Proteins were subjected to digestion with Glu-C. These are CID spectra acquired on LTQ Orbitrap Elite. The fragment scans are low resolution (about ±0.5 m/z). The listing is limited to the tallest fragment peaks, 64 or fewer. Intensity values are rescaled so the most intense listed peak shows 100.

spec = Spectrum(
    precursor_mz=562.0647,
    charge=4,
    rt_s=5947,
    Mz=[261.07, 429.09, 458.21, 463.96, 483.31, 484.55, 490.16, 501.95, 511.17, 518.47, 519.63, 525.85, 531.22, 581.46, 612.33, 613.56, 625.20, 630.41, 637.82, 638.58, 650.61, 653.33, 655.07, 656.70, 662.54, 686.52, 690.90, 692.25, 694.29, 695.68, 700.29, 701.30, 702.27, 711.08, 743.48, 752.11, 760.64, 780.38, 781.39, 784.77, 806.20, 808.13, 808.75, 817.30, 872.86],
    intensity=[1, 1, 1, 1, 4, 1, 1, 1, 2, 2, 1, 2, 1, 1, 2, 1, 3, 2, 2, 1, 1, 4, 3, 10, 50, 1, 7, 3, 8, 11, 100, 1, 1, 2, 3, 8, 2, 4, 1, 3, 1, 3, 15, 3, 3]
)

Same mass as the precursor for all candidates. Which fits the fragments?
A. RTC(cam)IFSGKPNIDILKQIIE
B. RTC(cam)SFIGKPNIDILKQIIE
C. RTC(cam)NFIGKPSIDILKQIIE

A

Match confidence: 99%
Matched peaks: 612.33 is y5-H2O, 630.41 is y5, 637.82 is b11++, 662.54 is b17+++, 694.29 is b18-H2O+++, 695.68 is b12++, 700.29 is b18+++, 743.48 is y6, 752.11 is b13++, 784.77 is y14++, 808.75 is b14++